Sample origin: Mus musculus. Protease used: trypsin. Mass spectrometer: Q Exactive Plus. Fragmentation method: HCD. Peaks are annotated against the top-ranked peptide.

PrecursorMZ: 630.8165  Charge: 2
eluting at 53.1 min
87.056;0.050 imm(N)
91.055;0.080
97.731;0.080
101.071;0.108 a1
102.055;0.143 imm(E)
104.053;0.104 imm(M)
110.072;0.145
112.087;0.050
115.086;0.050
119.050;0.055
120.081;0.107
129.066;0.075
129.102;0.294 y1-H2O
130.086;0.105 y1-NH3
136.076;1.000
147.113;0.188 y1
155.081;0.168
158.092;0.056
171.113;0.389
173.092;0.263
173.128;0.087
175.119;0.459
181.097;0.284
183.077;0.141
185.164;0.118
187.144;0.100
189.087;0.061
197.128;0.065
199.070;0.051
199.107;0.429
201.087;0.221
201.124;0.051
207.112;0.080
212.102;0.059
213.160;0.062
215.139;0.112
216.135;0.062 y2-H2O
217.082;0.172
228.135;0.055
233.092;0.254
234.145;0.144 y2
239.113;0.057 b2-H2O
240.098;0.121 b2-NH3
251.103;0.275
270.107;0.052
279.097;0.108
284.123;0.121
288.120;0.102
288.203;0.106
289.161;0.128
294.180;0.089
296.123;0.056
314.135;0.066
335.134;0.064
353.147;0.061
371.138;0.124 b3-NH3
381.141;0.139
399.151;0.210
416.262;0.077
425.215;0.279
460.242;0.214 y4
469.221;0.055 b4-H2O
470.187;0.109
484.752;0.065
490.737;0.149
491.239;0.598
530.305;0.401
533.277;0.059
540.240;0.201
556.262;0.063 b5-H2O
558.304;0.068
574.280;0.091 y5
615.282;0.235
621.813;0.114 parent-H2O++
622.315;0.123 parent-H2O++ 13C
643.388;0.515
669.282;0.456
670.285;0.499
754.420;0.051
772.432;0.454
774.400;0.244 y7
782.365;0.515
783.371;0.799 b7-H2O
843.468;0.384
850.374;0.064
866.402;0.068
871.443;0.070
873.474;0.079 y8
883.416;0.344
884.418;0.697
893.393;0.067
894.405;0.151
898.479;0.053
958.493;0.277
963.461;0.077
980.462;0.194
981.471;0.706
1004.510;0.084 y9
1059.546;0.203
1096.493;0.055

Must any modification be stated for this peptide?
Modifications to report: none.

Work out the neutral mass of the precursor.
From (m/z − 1.00728) × 2 we get 1259.618 Da.

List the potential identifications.
QQMVSLNPESK (prob. 98%)
Apparently also in the isolation window: EATDAELNQLR [z=2] - y1 175.119, b2 201.087, y2 288.203, y3 416.262, y4 530.305, y5 643.388, y6 772.432, y7 843.468, y8 958.493, y9 1059.546